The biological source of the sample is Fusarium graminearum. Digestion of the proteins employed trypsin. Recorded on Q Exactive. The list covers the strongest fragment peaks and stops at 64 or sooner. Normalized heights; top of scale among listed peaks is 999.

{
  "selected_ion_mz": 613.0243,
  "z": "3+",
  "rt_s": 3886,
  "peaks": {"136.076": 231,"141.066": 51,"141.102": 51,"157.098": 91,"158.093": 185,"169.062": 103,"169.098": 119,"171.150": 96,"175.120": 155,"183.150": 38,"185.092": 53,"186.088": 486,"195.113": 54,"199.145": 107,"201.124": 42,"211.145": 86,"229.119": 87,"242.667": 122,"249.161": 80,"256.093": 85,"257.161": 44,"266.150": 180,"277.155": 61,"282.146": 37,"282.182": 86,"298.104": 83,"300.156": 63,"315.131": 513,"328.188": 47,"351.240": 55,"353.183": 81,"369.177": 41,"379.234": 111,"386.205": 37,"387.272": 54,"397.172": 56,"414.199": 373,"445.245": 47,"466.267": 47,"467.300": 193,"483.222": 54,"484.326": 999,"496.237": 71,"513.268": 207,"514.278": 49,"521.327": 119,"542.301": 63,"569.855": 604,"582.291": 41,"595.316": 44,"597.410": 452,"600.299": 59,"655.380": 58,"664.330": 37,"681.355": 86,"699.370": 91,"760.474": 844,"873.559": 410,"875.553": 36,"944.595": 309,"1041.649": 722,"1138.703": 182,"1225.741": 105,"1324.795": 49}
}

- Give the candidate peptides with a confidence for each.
  NAEVVVSPPALYLPLVR
How sure: 0.99
Runners-up: none found

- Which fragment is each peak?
  136.076 imm. Y; 141.102 PA-CO internal; 157.098 SP-CO internal; 158.093 a2; 169.062 b2-NH3; 169.098 PA internal; 171.150 VV-CO internal; 175.120 y1; 183.150 LP-CO internal; 185.092 SP internal; 186.088 b2; 195.113 PP internal; 199.145 VV internal; 201.124 EV-CO internal; 211.145 LP internal; 229.119 EV internal; 242.667 y4++; 249.161 LY-CO internal; 257.161 y2-NH3; 266.150 PPA internal; 277.155 LY internal; 282.146 SPP internal; 282.182 PAL internal; 298.104 b3-NH3; 300.156 AEV internal; 315.131 b3; 328.188 EVV internal; 353.183 SPPA internal; 379.234 PPAL internal; 386.205 a4; 387.272 y3; 397.172 b4-NH3; 414.199 b4; 445.245 PALY internal; 467.300 y4-NH3; 484.326 y4; 496.237 b5-NH3; 513.268 b5; 521.327 y9++; 542.301 PPALY internal; 569.855 y10++; 595.316 b6-NH3; 597.410 y5; 655.380 PPALYL internal; 681.355 b7-H2O; 699.370 b7; 760.474 y6; 873.559 y7; 944.595 y8; 1041.649 y9; 1138.703 y10; 1225.741 y11; 1324.795 y12